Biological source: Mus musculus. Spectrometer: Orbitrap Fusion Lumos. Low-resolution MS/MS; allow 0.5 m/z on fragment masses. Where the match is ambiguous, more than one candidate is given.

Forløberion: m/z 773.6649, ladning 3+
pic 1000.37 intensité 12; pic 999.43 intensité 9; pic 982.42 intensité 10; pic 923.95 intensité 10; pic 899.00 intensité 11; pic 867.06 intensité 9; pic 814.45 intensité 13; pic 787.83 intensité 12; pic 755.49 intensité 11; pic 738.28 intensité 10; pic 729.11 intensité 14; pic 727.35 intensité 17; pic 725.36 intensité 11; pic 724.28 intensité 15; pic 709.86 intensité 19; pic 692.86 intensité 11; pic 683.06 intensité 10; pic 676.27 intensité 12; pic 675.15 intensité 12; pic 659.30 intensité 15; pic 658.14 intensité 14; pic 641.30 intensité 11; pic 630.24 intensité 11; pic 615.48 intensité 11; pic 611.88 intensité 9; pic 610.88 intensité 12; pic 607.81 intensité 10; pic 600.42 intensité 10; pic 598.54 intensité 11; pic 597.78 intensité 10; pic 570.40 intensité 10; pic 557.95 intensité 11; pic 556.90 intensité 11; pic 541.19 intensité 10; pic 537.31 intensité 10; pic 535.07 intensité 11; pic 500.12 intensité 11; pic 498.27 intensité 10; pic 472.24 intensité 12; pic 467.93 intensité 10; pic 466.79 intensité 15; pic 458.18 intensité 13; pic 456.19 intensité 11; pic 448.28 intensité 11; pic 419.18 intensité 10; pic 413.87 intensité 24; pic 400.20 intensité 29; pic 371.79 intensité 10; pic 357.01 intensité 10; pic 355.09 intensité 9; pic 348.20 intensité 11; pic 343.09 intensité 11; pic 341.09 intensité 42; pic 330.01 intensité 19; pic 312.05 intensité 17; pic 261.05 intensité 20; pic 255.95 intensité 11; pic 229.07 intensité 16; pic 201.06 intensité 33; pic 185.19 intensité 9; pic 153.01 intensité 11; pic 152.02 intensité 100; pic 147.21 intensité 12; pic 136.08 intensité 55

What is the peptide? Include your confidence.
EVMESAVGTSSGSGQSEES[Phospho]PRK (95%)

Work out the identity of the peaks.
- y1, 147.21
- y2++, 152.02
- a2, 201.06
- b2, 229.07
- y3, 400.20
- y6-H3PO4, 727.35
- y15++ or y16-H3PO4++, 787.83
- y7-H3PO4, 814.45
- y18-H3PO4++, 867.06
- y9-H3PO4, 999.43